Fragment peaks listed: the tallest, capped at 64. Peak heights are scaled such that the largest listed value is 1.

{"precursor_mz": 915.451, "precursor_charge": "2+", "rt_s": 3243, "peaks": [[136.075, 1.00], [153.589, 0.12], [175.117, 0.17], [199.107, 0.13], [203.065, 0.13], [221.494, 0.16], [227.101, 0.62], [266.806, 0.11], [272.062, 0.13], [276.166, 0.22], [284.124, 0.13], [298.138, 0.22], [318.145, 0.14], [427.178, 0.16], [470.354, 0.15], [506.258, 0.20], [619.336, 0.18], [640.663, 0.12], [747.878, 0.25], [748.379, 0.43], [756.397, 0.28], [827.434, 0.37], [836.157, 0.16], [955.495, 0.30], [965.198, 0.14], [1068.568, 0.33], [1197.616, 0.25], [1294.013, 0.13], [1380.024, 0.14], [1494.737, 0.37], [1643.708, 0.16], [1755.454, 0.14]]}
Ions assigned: {"y1 +R": 175.12, "y2 +T": 276.17, "y4 +TE": 506.26, "y5 +L": 619.34, "y6 +H": 756.40, "y7 +A": 827.43, "y8 +Q": 955.50, "y9 +L": 1068.57, "y10 +E": 1197.62, "y13 +PEA": 1494.74, "y13++": 747.88, "b3-H2O": 318.15, "internal PE-CO": 199.11, "internal PE": 227.10, "internal PEA": 298.14, "internal PEAE": 427.18, "imm(Y)": 136.08, "y13++ iso1": 748.38}
Peptide: ATYPEAELQAHLTETR, 99%
Modified residues: none; Elemental formula: C79H124N22O28; Calculated mass: 1828.8955 Da; Intensity explained: 74%; Bonds covered: 10 of 15; Protein match: Uncharacterized protein (NITMOv2_2063, A0A0K2GC07); Residues: 36-51; Order taken from the database: A1-Y3, P4-A6, T13-E14

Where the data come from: Origin (species): Nitrospira moscoviensis. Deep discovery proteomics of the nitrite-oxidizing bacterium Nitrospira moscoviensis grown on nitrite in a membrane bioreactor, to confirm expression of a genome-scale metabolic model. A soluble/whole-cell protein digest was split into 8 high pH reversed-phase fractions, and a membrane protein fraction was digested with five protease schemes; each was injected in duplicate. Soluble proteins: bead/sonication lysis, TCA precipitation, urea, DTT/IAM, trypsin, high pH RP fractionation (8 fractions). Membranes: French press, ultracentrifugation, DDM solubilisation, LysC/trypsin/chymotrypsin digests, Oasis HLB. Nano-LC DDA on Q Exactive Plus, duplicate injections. Sample details: run type: fraction series; strain: M-1; genome: NZ_CP011801.1; material: cells; medium: NOB mineral salts medium with nitrite; setting: membrane bioreactor, steady state; extract: soluble protein fraction, high pH reversed-phase fractionated; fraction: high pH fraction 3. The proteins were cleaved with trypsin.